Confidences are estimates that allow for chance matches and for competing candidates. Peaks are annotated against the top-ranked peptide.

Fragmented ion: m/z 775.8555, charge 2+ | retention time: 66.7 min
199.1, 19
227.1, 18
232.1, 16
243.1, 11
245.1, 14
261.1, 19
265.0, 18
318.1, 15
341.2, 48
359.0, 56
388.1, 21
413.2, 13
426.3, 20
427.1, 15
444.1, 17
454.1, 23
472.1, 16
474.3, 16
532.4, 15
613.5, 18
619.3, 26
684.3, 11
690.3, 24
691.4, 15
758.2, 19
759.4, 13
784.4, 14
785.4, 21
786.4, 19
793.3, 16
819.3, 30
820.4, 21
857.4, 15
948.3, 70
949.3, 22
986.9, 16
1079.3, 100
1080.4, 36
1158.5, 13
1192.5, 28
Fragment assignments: y2 (261.1), y3 (318.1), y6 (619.3), y7 (690.3), y8 (819.3), y9 (948.3), y10 (1079.3), y11 (1192.5), b2 (245.1), b3 (359.0), b4 (472.1), y2-H2O (243.1), y4-H2O (413.2), b2-H2O (227.1), b3-H2O (341.2), b4-H2O (454.1), a4 (444.1), y9+i (949.3), y10+i (1080.4)
Top hit: EDNIMEEASTLGNK [99%]
Theoretical neutral mass: 1549.6930 Da
Share of listed intensity explained: 63%
Cleavages seen: 9 of 13
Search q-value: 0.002
Species: Filifactor alocis
Observed mass: 1549.696 Da

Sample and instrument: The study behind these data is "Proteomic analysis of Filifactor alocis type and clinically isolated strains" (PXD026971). organism=Filifactor alocis. The sample: material: cells; medium: fastidious anaerobe agar; time: 3 days; extract: tryptic digest (PreOmics iST). Protease: trypsin. Spectra from Orbitrap Fusion, fragmentation method HCD. MS2 resolution: low (0.5 m/z tolerance).